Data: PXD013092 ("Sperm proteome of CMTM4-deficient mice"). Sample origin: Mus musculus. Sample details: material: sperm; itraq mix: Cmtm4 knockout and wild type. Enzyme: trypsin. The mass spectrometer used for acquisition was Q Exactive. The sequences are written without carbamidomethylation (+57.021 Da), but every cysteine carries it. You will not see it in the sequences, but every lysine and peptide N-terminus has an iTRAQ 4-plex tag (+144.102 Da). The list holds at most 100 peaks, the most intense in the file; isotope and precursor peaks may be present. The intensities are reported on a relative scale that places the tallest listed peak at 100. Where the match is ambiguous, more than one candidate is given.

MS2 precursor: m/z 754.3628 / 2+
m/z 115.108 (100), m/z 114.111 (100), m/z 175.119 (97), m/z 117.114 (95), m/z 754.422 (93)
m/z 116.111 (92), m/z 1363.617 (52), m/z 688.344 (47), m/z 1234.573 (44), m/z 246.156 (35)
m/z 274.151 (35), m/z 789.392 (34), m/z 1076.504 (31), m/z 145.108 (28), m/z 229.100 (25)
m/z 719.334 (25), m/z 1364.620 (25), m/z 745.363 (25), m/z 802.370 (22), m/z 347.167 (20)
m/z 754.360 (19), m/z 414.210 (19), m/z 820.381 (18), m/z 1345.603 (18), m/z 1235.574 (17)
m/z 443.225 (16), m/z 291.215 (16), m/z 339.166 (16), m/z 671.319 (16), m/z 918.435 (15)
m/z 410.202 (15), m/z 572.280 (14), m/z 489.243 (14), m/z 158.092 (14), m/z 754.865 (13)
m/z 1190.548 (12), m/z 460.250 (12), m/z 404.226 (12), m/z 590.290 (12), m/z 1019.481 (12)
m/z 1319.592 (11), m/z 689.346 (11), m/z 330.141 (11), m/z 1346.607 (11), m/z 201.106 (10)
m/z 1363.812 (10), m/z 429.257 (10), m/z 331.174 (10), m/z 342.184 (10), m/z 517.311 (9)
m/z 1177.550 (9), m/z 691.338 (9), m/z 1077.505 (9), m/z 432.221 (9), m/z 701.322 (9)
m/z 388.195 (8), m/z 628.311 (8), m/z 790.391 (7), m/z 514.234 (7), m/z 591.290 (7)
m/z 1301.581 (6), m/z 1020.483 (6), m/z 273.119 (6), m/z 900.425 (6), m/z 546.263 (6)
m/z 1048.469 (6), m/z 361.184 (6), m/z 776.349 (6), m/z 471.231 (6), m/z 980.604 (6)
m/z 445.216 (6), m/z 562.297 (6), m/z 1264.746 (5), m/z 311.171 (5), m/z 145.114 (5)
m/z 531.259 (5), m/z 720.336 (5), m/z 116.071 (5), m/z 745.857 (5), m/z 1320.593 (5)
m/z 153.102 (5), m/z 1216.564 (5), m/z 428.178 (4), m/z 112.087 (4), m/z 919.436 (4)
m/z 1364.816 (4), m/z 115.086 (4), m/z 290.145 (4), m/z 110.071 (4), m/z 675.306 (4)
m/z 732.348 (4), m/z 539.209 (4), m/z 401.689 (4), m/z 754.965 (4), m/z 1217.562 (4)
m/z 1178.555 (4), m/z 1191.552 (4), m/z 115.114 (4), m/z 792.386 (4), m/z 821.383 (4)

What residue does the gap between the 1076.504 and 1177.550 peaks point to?
Gap: 101.046 | Match: threonine (T) | Residue mass: 101.048

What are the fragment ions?
175.119: y1 +R, 290.145: y2 +D, 347.167: y3 +G, 460.250: y4 +I, 688.344: y6 +PM, 789.392: y7 +T, 918.435: y8 +E, 1019.481: y9 +T, 1076.504: y10 +G, 1177.550: y11 +T, 1234.573: y12 +G, 274.151: b1 +E, 331.174: b2 +G, 432.221: b3 +T, 489.243: b4 +G, 590.290: b5 +T, 719.334: b6 +E, 820.381: b7 +T, 1048.469: b9 +PM, 158.092: y1-NH3, 273.119: y2-NH3, 330.141: y3-NH3, 443.225: y4-NH3, 671.319: y6-NH3, 900.425: y8-H2O, 1216.564: y12-H2O, 414.210: b3-H2O, 471.231: b4-H2O, 572.280: b5-H2O, 701.322: b6-H2O, 802.370: b7-H2O, 246.156: a1, 404.226: a3, 562.297: a5, 691.338: a6, 792.386: a7, 1020.483: a9, 745.363: precursor-H2O²⁺, 754.360: precursor²⁺, 201.106: PM-CO internal, 229.100: PM internal, 342.184: PMI internal, 514.234: PMIGD internal, 112.087: R-NH3 immonium, 145.108: tag ion, 114.111: reporter, 115.108: reporter, 115.114: reporter, 116.111: reporter, 117.114: reporter, 591.290: b5 iso1, 689.346: y6 iso1, 720.336: b6 iso1, 754.865: precursor²⁺ iso1, 790.391: y7 iso1, 821.383: b7 iso1, 919.436: y8 iso1, 1077.505: y10 iso1, 1178.555: y11 iso1, 1217.562: y12-H2O iso1, 1235.574: y12 iso1

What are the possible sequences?
- EGTGTETPMIGDR: almost certain, 99%

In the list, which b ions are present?
b1, b2, b3, b4, b5, b6, b7 and b9.

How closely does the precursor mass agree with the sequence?
That is an error of +0.3 ppm, since the calculated m/z is 754.3626.

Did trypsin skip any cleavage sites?
There are none.

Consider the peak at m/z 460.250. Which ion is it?
m/z 460.250 represents y4, namely the last 4 residues (IGDR), charge 1+.